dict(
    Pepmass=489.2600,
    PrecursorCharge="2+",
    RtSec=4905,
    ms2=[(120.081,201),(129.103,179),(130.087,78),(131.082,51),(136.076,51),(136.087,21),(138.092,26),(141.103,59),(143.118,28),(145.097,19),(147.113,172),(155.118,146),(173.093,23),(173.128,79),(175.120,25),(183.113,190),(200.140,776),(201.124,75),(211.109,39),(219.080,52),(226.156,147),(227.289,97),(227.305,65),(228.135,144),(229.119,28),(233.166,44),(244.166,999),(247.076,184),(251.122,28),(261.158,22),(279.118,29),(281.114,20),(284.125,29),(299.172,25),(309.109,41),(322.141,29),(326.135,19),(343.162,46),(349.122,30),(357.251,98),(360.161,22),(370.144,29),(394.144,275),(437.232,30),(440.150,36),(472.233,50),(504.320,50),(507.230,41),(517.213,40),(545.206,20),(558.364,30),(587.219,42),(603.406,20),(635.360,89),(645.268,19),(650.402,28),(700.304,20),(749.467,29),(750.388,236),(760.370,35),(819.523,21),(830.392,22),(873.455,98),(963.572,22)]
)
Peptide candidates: {"NLDMFIPK": 0.99}
Formula: C45H72N10O12S
Intensity explained: 71%
Precursor neutral mass: 976.505 Da
Order taken from the database: N1-L2
Marked peaks: 120.081 is Imm-F; 129.103 is y1-H2O; 130.087 is y1-NH3; 147.113 is y1; 200.140 is a2; 201.124 is int LD-CO; 211.109 is b2-NH3; 219.080 is int DM-CO; 226.156 is y2-H2O; 228.135 is b2; 229.119 is int LD; 233.166 is int FI-CO; 244.166 is y2; 247.076 is int DM; 251.122 is int MF-CO; 261.158 is int FI; 279.118 is int MF; 326.135 is b3-NH3; 343.162 is b3; 357.251 is y3; 360.161 is int LDM; 394.144 is int DMF; 504.320 is y4; 507.230 is int LDMF; 635.360 is y5; 750.388 is y6

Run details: The analysed material came from Arabidopsis thaliana. The sample: strain: Col-0; material: seedlings, 7-day-old; extract: streptavidin pull-down of biotinylated proteins, on-bead trypsin digest. The proteins were cleaved with trypsin. Fragmentation: HCD; instrument: Orbitrap Exploris 480.